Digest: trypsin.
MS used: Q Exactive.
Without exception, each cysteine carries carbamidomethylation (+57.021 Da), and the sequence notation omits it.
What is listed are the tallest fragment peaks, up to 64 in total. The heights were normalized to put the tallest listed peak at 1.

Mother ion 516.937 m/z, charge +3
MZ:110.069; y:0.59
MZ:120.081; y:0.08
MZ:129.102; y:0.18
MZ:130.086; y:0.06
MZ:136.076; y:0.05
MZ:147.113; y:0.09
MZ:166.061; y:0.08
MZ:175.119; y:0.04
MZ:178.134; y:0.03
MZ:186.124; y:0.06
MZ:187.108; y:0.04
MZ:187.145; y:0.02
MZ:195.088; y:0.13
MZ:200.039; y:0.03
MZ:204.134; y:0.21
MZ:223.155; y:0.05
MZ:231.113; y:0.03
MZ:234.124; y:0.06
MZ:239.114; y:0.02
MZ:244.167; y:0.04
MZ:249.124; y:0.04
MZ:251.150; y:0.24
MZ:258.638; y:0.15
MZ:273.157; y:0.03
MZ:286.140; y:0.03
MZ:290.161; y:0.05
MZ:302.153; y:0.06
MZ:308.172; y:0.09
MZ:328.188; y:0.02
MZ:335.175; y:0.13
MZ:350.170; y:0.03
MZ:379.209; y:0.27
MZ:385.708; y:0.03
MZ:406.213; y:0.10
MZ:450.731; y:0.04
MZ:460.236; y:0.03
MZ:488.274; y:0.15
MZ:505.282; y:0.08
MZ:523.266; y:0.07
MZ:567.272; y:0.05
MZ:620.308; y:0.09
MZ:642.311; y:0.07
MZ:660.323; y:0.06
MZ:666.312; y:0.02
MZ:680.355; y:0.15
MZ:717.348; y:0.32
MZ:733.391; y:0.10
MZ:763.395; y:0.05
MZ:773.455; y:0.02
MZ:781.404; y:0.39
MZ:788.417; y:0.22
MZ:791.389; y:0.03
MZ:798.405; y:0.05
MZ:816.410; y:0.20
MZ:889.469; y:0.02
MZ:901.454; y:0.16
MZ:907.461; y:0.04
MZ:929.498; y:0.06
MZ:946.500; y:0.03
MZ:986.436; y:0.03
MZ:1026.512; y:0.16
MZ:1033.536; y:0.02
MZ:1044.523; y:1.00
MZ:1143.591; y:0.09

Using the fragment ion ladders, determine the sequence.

Precursor record: m/z 516.937 | charge 3+ | neutral mass 1547.789 Da.

Reading the y ions from the C-terminus, with water plus a proton (19.018) as the start:
y1 147.113: +128.095 = K
y2 204.134: +57.021 = G
y3 335.175: +131.041 = M
y4 406.213: +71.038 = A
y5 505.282: +99.069 = V
y6 620.308: +115.026 = D
y7 733.391: +113.083 = L/I
y? 946.500: +213.109 = tentatively G + R, or N + V, order unknown
y? 1033.536: +87.036 = S
Intact peptide (MH+) less the final y ion: 515.26 = a stretch of undetermined residues

b ladder, read from the N-terminal end, beginning with a proton (1.007):
b2 195.088: +194.081 = tentatively G + H, order unknown
b3 308.172: +113.084 = L/I
b4 379.209: +71.037 = A
b? 660.323: +281.114 = a stretch of undetermined residues
b? 717.348: +57.025 = G
b? 816.410: +99.062 = V
b? 929.498: +113.088 = L/I
b? 1044.523: +115.025 = D
b? 1143.591: +99.068 = V

The complement of y 1033.536 lies 137.06 from b 379.209: H
The complement of y 946.500 lies 57.02 from b 660.323: G

Partial sequence: [194.081]LAHSGGVLDVAMGK. Each L may be isoleucine.

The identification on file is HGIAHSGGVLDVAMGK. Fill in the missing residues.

Gap 194.081 -> HG (194.080)
Total: 1547.788 Da calculated, 1547.789 Da from the precursor.

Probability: 99%
Assigned peaks:
- 1044.523: b11
- 110.069: imm H
- 717.348: b8
- 379.209: b4
- 788.417: a9
- 204.134: y2
- 816.410: b9
- 129.102: y1-H2O
- 1026.512: b11-H2O
- 258.638: b5²⁺
- 195.088: b2
- 335.175: y3
- 406.213: y4
- 733.391: y7
- 620.308: y6
- 308.172: b3
- 147.113: y1
- 1143.591: b12
- 505.282: y5
- 642.311: b7-H2O
- 660.323: b7
- 929.498: b10
- 302.153: b6²⁺
- 130.086: y1-NH3
- 186.124: y2-H2O
- 290.161: b3-H2O
- 798.405: b9-H2O
- 187.108: y2-NH3
- 286.140: internal DVA
- 350.170: b8-H2O²⁺
- 946.500: y10
- 1033.536: y11
- 328.188: internal VLD